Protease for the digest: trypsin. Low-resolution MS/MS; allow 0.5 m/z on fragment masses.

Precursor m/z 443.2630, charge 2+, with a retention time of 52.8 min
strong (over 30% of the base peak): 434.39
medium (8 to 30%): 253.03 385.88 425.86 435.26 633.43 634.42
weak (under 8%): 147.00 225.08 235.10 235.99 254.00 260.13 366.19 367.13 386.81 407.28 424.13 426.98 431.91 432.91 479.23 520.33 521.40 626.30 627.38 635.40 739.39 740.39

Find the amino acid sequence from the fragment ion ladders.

At charge 2+, a precursor m/z of 443.2630 gives a neutral mass of 884.511 Da.

y series read C-terminus first; origin at water plus a proton (19.018):
y2 260.13: +241.11 = a gap that may be K/Q + L/I (this step gives no order)
y3 407.28: +147.15 = F
y4 520.33: +113.05 = L/I
y5 633.43: +113.10 = L/I
From the last y ion to the intact peptide (MH+): 252.09 = a gap that may be D + H (this step gives no order)

b series, read from the N-terminus, beginning at a proton (1.007):
b2 253.03: +252.02 = a gap that may be D + H (this step gives no order)
b3 366.19: +113.16 = L/I
b4 479.23: +113.04 = L/I
b5 626.30: +147.07 = F
b6 739.39: +113.09 = L/I
Step from the last b ion to MH+ less water: 128.12 = K/Q

From these steps alone: [252.02]LLFL(K/Q). L stands for leucine or isoleucine, which have the same mass.

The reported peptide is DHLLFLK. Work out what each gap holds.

252.02 = DH (calculated 252.086)
Whole peptide: calculated 884.512 Da, measured 884.511.

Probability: 99%
Explained peaks: 260.13 = y2, 407.28 = y3, 520.33 = y4, 633.43 = y5, 385.88 = y6^2, 253.03 = b2, 366.19 = b3, 479.23 = b4, 626.30 = b5, 739.39 = b6, 235.10 = b2-18, 225.08 = a2, 434.39 = precursor-18^2, 367.13 = b3+i, 521.40 = y4+i, 634.42 = y5+i, 740.39 = b6+i